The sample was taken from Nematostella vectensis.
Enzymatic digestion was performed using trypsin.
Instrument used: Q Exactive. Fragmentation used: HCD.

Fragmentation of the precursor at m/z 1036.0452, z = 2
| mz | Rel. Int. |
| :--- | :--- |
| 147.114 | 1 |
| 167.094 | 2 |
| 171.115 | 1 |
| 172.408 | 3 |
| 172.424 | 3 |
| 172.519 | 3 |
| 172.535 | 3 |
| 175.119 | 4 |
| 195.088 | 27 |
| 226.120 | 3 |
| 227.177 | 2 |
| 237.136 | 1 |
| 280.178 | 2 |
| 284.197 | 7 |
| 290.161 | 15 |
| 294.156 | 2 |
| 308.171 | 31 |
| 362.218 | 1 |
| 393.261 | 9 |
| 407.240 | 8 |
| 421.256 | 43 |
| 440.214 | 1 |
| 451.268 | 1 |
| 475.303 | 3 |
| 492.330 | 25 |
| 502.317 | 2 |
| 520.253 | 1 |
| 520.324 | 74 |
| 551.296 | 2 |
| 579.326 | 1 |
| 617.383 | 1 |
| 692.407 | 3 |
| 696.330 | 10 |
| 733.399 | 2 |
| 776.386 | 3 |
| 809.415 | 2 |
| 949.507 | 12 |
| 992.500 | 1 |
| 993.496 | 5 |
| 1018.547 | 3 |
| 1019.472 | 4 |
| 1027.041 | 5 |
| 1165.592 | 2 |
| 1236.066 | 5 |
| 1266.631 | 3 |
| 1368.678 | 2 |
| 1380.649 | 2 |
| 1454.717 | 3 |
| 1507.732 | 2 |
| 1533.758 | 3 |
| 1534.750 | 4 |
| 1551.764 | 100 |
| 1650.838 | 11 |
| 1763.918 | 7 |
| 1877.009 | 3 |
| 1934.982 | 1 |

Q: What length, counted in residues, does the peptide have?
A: Length: 18 residues.

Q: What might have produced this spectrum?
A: HGLLVPSTTTDQELQYIR
Est. probability: 99%
Other possibilities: nothing close

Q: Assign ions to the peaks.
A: 167.094 [a(2)], 171.115 [int. GL], 175.119 [y(1)], 195.088 [b(2)], 227.177 [int. LL], 280.178 [a(3)], 284.197 [int. GLL], 290.161 [b(3)-H2O], 308.171 [b(3)], 393.261 [a(4)], 421.256 [b(4)], 451.268 [y(3)], 492.330 [a(5)], 502.317 [b(5)-H2O], 520.324 [b(5)], 579.326 [y(4)], 617.383 [b(6)], 692.407 [y(5)], 776.386 [y(13) 2+], 949.507 [y(7)], 1027.041 [p-H2O 2+], 1165.592 [y(9)], 1266.631 [y(10)], 1454.717 [y(12)], 1533.758 [y(13)-H2O], 1534.750 [y(13)-NH3], 1551.764 [y(13)], 1650.838 [y(14)], 1763.918 [y(15)], 1877.009 [y(16)]

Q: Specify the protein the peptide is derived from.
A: Eukaryotic translation initiation factor 6 (EIF6, A7RHF7), residues 68 to 85.